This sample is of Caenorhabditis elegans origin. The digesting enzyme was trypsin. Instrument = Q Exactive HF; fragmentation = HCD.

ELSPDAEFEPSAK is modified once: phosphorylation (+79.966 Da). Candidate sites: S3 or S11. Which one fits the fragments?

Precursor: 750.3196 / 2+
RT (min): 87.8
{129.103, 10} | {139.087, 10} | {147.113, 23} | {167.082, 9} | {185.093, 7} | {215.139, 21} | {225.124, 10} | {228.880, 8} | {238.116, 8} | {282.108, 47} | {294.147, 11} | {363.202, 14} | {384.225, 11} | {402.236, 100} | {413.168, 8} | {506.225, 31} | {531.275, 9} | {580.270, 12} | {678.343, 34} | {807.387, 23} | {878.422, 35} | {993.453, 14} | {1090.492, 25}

Putting the modification on S3 matches y4 at 402.236, y6 at 678.343 and y8 at 878.422; putting it on S11 does not. Modification site S3, peptide ELS(+79.97)PDAEFEPSAK.

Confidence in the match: confident
Peak annotations:
  402.236 y4
  878.422 y8
  678.343 y6
  1090.492 y10
  807.387 y7
  147.113 y1
  215.139 a2
  993.453 y9
  580.270 y11-98(2+)
  384.225 y4-18
  225.124 b2-18
  129.103 y1-18
  531.275 y5
  167.082 internal-PS-18
  413.168 internal-PDAE
  185.093 internal-PS